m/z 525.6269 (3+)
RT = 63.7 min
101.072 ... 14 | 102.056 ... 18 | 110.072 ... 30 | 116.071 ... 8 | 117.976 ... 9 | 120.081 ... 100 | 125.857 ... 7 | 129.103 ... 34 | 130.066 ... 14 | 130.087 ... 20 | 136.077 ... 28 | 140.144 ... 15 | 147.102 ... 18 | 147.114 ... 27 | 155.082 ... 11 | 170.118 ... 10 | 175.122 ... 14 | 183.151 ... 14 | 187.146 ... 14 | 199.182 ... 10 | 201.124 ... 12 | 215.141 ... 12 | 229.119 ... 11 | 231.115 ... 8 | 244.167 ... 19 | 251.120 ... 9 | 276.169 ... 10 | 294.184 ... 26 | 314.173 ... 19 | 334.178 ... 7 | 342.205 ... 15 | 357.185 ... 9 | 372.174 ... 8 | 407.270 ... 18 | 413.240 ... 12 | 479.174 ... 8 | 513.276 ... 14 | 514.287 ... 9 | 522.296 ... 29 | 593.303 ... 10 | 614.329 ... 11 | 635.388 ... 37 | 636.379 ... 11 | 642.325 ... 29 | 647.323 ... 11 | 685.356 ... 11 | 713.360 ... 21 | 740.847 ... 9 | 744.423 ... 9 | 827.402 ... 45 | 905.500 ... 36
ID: IRNEEANIIDLFK 99%
Modified residues: none | Elemental formula: C70H115N19O22 | Calculated mass: 1573.8464 Da | Bonds covered: 9 of 12 | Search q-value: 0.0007 | Protein match: DNA mismatch repair protein MSH1, mitochondrial (MSH1, P25846) | Organism: Saccharomyces cerevisiae | Observed mass: 1573.859 Da
Identified fragments:
m/z 102.056: Imm-E
m/z 120.081: Imm-F
m/z 129.103: y1-H2O
m/z 130.087: y1-NH3
m/z 147.114: y1
m/z 201.124: internal ID-CO
m/z 229.119: internal ID
m/z 294.184: y2
m/z 342.205: internal IID
m/z 357.185: b6++
m/z 407.270: y3
m/z 513.276: b4
m/z 522.296: y4
m/z 614.329: a5
m/z 635.388: y5
m/z 642.325: b5
m/z 713.360: b6
m/z 827.402: b7

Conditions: Material from Saccharomyces cerevisiae was analysed. Recorded for this sample: material: mitochondria; genotype: wild type; method: Orbitrap Exploris 480, DDA positive mode. Digestion protease: trypsin. Peptide fragmentation: HCD.